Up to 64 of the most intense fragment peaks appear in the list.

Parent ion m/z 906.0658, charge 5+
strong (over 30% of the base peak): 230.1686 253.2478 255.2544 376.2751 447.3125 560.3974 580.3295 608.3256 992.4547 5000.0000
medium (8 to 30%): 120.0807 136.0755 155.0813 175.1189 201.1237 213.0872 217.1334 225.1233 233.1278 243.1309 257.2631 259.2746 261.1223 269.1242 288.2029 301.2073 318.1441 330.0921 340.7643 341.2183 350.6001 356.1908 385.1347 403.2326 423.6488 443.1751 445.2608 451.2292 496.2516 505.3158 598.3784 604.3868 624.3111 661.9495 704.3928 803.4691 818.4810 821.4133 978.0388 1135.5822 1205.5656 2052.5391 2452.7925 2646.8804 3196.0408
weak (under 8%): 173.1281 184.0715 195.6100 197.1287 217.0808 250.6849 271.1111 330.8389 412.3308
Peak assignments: y_1 = 376.2751 | y_2 = 447.3125 | y_3 = 560.3974 | y_5 = 818.4810 | b_1 = 301.2073 | b_3 = 445.2608 | b_4 = 608.3256 | b_8 = 992.4547 | b_10 = 1205.5656 | a_4 = 580.3295 | int PGN = 269.1242 | int GYP = 318.1441 | int INQ = 356.1908 | int PDGD = 385.1347 | int PGNIN = 496.2516 | int PGNINQ = 624.3111 | imm(F) = 120.0807 | imm(Y) = 136.0755 | whole tag = 230.1686
Call: [TMT6plex]-ASGYPDGDVNSETGYSPFPGNINQLILELGPYIEELAK[TMT6plex]
Est. probability: 60%
Other contenders: none of these (40%)
Precursor neutral mass: 4525.293 Da

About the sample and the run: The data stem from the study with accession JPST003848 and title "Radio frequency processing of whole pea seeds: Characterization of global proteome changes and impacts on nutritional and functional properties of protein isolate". Source species: Lathyrus oleraceus subsp. oleraceus. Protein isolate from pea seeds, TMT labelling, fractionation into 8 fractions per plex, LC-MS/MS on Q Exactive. Experimental condition: material: seed protein isolate. Cleaved with trypsin. Recorded on Q Exactive.